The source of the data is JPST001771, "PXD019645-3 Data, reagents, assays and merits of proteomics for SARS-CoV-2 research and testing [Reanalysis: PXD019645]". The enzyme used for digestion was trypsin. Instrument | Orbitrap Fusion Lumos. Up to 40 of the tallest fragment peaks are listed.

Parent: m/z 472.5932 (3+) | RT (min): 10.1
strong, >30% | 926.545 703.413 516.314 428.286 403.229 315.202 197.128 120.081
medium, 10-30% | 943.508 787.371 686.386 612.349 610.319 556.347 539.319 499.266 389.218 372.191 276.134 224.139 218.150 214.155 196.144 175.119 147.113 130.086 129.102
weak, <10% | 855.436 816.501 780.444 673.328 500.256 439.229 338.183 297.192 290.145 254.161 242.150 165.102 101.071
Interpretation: SLHTYANILLDR
Chance of being right: 0.99
Chemical formula: C63H102N18O19
Monoisotopic mass: 1414.7569 Da
Intensity explained: 26%
Bonds covered: 8 of 11
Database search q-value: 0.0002
Neutral mass: 1414.758 Da
Stretches of unproven order: S1-H3, Y5-A6
Ions assigned: 315.20 [y5++], 403.23 [y3], 516.31 [y4], 787.37 [b7], 175.12 [y1], 673.33 [b6], 439.23 [b4], 290.15 [y2], 338.18 [b3]